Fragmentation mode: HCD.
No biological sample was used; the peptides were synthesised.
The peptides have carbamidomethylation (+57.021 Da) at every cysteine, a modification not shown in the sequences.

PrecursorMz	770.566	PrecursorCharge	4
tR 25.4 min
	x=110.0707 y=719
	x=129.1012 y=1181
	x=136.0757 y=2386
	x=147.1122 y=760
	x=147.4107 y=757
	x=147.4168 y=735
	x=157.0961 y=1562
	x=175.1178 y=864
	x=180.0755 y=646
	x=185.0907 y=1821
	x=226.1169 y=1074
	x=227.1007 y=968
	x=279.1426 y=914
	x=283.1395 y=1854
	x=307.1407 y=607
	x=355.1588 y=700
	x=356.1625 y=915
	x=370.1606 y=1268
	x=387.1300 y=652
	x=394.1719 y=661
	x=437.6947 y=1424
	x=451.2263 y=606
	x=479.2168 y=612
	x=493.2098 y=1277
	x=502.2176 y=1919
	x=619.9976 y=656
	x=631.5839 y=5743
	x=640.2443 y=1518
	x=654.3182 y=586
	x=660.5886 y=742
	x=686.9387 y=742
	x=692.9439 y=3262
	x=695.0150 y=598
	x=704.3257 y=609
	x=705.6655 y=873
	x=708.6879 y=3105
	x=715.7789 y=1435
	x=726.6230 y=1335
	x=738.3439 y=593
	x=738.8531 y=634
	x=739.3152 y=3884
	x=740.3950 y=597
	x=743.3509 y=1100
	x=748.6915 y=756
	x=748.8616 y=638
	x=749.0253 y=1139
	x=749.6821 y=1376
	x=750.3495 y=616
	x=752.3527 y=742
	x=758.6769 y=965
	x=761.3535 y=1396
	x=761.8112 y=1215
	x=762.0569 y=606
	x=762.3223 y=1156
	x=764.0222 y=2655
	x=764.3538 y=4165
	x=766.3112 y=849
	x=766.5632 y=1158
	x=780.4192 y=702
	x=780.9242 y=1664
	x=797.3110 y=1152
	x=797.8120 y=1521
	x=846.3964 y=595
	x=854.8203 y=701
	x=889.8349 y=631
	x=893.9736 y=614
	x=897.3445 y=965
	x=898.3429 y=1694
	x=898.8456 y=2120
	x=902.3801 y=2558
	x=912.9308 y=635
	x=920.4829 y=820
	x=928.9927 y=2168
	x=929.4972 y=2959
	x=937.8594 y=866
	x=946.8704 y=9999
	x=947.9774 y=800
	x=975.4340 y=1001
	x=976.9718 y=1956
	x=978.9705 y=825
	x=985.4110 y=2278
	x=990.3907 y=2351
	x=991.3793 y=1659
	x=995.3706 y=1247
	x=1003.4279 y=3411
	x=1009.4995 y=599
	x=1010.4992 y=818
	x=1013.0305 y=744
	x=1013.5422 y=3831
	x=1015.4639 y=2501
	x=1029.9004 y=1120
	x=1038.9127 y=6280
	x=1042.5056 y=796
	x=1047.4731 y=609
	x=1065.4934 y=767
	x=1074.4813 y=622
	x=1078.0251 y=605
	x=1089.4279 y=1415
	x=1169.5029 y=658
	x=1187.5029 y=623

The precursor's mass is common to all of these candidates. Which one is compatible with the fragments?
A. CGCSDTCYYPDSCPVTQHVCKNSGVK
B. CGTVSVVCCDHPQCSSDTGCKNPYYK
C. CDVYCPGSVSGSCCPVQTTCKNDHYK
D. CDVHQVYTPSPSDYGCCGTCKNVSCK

Option: D; peptide: CDVHQVYTPSPSDYGCCGTCKNVSCK.

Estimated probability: 99%
Peak assignments:
110.0707: imm(H)
129.1012: y1-H2O
136.0757: imm(Y)
147.1122: y1
157.0961: int(PS-CO)
185.0907: int(PS)
307.1407: y2
370.1606: b6(2+)
394.1719: y3
493.2098: b8-H2O(2+)
502.2176: b8(2+)
631.5839: y16(3+)
640.2443: b5
660.5886: y17(3+)
692.9439: y18(3+)
715.7789: y12(2+)
726.6230: y19(3+)
739.3152: b6
766.3112: precursor-NH3(4+)
766.5632: precursor-NH3(4+) iso1
797.3110: y13(2+)
797.8120: y13(2+) iso1
854.8203: y14(2+)
889.8349: y15-NH3(2+)
898.3429: y15(2+)
898.8456: y15(2+) iso1
902.3801: b7
937.8594: y16-H2O(2+)
946.8704: y16(2+)
975.4340: a8
985.4110: b8-H2O
990.3907: y17(2+)
1003.4279: b8
1029.9004: y18-H2O(2+)
1038.9127: y18(2+)
1089.4279: y19(2+)
1169.5029: b10-H2O
1187.5029: b10